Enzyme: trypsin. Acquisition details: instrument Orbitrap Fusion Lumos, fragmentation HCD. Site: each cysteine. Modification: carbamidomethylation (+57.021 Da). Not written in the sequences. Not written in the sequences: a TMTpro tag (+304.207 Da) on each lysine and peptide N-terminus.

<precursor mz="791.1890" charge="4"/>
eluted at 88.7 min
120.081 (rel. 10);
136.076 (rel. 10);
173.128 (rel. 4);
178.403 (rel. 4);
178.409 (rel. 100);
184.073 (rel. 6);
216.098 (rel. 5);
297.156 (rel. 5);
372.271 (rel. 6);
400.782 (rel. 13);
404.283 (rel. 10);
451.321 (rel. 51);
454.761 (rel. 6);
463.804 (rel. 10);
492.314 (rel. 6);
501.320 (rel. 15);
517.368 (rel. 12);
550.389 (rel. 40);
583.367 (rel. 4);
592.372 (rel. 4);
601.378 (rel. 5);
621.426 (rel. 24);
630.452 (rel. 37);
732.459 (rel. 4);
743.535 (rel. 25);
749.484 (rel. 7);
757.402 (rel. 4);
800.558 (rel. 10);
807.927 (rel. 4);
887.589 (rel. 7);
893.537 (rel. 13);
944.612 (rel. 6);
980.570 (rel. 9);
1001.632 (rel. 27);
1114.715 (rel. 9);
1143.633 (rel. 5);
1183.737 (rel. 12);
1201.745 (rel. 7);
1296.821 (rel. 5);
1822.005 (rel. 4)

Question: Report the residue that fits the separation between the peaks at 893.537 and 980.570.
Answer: Gap 87.033: serine (S), residue mass 87.032.

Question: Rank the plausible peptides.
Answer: {"VLILGSGGLSIGQAGEFDYSGSQAVK": "confident, 99%"}

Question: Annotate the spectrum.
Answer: 451.321: y1, 550.389: y2, 630.452: b3, 1001.632: b8, 743.535: b4, 621.426: y3, 893.537: y6, 517.368: b2, 1183.737: b10-H2O, 136.076: Imm-Y, 120.081: Imm-F, 404.283: b1, 800.558: b5, 980.570: y7, 1114.715: b9, 887.589: b6, 749.484: y4, 1201.745: b10, 944.612: b7, 1143.633: y8, 216.098: internal SQ, 1296.821: b11-H2O, 732.459: y4-NH3

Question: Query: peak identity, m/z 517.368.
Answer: What appears at m/z 517.368 is b2, namely the first 2 residues (VL), charge 1+.

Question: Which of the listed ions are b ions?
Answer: b1, b2, b3, b4, b5, b6, b7, b8, b9 and b10.